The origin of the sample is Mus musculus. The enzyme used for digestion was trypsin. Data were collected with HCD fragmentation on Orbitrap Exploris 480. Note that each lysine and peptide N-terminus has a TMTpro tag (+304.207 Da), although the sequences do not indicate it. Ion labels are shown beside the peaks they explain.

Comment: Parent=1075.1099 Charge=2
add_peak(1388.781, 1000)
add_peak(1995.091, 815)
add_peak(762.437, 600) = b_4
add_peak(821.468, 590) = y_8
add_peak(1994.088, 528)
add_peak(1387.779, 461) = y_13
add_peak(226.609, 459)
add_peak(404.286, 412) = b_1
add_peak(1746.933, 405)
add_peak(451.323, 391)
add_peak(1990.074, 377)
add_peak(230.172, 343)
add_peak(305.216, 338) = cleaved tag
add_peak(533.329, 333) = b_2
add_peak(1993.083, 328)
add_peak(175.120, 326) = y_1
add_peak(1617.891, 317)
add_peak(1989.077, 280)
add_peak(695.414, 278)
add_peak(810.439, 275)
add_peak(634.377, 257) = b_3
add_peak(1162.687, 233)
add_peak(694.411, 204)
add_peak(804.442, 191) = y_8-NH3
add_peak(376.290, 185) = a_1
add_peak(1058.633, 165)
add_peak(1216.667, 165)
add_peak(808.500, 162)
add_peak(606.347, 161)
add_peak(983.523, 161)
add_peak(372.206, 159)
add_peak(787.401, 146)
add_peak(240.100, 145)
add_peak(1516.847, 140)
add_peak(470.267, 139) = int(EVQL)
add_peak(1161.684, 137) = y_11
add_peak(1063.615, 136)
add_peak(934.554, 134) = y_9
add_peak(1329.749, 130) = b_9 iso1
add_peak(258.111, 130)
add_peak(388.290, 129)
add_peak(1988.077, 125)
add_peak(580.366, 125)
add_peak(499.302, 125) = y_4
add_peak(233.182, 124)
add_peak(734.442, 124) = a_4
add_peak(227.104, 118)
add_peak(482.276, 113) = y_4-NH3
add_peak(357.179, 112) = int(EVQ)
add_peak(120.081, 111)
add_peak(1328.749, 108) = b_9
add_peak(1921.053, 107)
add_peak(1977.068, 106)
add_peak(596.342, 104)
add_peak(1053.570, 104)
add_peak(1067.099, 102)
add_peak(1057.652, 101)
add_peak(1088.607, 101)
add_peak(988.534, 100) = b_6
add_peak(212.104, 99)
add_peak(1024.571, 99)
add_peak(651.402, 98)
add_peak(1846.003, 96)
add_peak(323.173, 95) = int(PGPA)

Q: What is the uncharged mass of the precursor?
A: 2148.205 Da, from (m/z − 1.00728) × 2.

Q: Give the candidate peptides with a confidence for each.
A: VETQPEVQLPGPAPNIR
Certainty: 99%